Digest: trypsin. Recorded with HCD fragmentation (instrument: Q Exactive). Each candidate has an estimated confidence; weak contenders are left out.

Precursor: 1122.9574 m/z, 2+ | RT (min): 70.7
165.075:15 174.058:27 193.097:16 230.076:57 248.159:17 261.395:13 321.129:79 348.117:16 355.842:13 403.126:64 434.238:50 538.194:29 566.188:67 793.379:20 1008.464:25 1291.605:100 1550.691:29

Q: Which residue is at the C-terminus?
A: K (lysine).

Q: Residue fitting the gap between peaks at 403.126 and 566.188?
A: That is a gap of 163.062, so it matches tyrosine (Y) (residue mass 163.063).

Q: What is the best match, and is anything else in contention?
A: (ac)-MDNYEGSDPWNTSSNAWTK - very strong, 99%

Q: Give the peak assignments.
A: 248.159 (y2), 434.238 (y3), 793.379 (y7), 1008.464 (y9), 1291.605 (y11), 1550.691 (y14), 174.058 (b1), 403.126 (b3), 566.188 (b4), 538.194 (a4), 230.076 (internal-DN)

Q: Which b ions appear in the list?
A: b1, b3 and b4.

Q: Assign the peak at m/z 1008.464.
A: Peak at m/z 1008.464, assigned y9: the last 9 residues (NTSSNAWTK), charge 1+.